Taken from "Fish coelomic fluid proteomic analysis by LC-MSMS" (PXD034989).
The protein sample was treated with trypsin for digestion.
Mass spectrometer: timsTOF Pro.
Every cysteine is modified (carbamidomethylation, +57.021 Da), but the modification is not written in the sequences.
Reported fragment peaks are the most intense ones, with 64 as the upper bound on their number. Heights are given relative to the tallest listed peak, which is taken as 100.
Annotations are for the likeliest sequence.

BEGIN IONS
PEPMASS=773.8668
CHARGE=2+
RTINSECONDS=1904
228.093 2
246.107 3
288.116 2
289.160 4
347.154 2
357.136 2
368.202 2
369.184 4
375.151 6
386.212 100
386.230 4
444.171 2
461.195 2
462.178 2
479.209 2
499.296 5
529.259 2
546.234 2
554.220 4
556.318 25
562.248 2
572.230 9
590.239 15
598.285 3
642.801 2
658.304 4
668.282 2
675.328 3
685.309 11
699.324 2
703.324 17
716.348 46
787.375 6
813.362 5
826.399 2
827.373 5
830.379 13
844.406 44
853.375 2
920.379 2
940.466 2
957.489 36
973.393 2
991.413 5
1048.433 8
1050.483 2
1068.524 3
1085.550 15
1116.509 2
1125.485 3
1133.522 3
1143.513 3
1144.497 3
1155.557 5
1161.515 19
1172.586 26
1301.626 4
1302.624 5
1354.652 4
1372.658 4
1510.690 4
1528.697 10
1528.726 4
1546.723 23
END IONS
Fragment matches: 289.160 (y2), 386.212 (y3), 499.296 (y4), 556.318 (y5), 716.348 (y6), 844.406 (y7), 957.489 (y8), 1085.550 (y9), 1172.586 (y10), 1301.626 (y11), 1372.658 (y12), 246.107 (b3), 375.151 (b4), 462.178 (b5), 590.239 (b6), 703.324 (b7), 991.413 (b9), 1048.433 (b10), 1161.515 (b11), 368.202 (y3-H2O), 369.184 (y3-NH3), 699.324 (y6-NH3), 827.373 (y7-NH3), 940.466 (y8-NH3), 1068.524 (y9-NH3), 1155.557 (y10-NH3), 642.801 (y11-NH3(2+)), 1354.652 (y12-H2O), 228.093 (b3-H2O), 357.136 (b4-H2O), 444.171 (b5-H2O), 572.230 (b6-H2O), 685.309 (b7-H2O), 813.362 (b8-H2O), 973.393 (b9-H2O), 1143.513 (b11-H2O), 1144.497 (b11-NH3), 347.154 (a4), 562.248 (a6), 675.328 (a7), 1133.522 (a11), 1546.723 (precursor), 288.116 (int. SAE), 1302.624 (y11 13C)
Sequences that fit: {"SSAESQLQCGIPNR": 0.99}
Precursor mass error: -1.0 ppm; Backbone bonds with an ion: 11 of 13; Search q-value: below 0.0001; Neutral mass: 1545.719 Da; Order taken from the database: N13-R14